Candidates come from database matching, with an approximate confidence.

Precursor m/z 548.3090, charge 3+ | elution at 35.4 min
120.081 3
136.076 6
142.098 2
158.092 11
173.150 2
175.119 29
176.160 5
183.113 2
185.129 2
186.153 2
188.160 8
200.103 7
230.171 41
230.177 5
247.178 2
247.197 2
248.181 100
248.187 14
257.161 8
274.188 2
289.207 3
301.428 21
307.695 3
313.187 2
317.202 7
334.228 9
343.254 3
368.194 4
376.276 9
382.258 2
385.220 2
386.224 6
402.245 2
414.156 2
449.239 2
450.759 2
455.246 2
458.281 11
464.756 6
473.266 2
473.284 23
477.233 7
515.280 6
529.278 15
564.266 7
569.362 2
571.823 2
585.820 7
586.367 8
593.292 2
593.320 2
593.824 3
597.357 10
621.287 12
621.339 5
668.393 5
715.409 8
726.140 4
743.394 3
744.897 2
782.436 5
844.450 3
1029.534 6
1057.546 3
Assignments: 158.092 -> y1-NH3, 175.119 -> y1, 230.171 -> whole tag, 257.161 -> y2-NH3, 274.188 -> y2, 307.695 -> b3++, 313.187 -> IAQ internal, 343.254 -> b1, 385.220 -> y3-NH3, 402.245 -> y3, 458.281 -> b2, 464.756 -> b6++, 473.284 -> y4, 529.278 -> b7++, 585.820 -> b8++, 586.367 -> y5, 593.320 -> y10++, 593.824 -> y10++ iso1, 597.357 -> b3-NH3, 621.339 -> b9++, 668.393 -> b4-NH3, 715.409 -> y6, 782.436 -> b5-NH3, 844.450 -> y7, 1029.534 -> y9, 1057.546 -> b7
Match: (+229.16)-LDRANEEIAQVR
Confidence: 0.99
Modified residues: a TMT 6/10/11-plex tag on the N-terminus
Explained intensity: 44%
Cleavages seen: 10 of 11
Protein match: Transforming acidic coiled-coil-containing protein 1 (Tacc1, Q6Y685)
Position in protein: 710-721
Organism: Mus musculus
Measured neutral mass: 1641.905 Da
Residues the ladder does not order: A4-N5

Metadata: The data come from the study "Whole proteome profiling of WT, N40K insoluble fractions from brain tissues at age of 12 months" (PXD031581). Sample: Mus musculus. Insoluble proteome of hippocampus from 12-month-old wild-type and N40K transgenic mice (splicing-related Alzheimer's disease model) was profiled to find protein changes in insoluble fractions. Samples were TMT-multiplexed and fractionated by basic pH reverse-phase chromatography before LC-MS/MS. Recorded for this sample: run type: fraction series; material: hippocampus; time: 12 months of age; extract: RIPA-insoluble fraction (8 M urea, 2% SDS); tmt mix: wild type and N40K transgenic; fraction: 32. Proteolytic enzyme: trypsin. The fragmentation method was HCD, and the measurements were made on Q Exactive HF.